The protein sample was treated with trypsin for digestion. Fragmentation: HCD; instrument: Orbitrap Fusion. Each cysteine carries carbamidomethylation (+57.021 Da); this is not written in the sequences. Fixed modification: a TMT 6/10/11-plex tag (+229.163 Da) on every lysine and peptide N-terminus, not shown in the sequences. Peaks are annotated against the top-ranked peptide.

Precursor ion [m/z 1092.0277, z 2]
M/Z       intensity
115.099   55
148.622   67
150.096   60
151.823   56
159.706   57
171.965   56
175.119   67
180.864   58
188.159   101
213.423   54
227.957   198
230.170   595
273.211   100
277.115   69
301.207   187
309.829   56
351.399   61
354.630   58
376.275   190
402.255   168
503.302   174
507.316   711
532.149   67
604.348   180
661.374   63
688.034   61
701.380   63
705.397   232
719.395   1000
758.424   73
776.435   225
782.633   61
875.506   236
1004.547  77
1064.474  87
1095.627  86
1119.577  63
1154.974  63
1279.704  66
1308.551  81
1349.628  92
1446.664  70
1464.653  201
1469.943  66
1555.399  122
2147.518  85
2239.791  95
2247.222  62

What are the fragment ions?
719.40	y4
507.32	y2
230.17	cleaved tag
875.51	b7
705.40	b5
776.44	b6
1464.65	b12
376.28	y1
301.21	b1
604.35	b4
503.30	b3
402.26	b2
273.21	a1
1349.63	b11
1064.47	y7
1308.55	y9
1004.55	b8
758.42	b6-18
701.38	y4-18
1119.58	b9

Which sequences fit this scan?
ATTTTAVEDDDDPDMK, probability 0.99

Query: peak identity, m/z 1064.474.
Ion y7 is the peak at m/z 1064.474: the last 7 residues (DDDPDMK), charge 1+.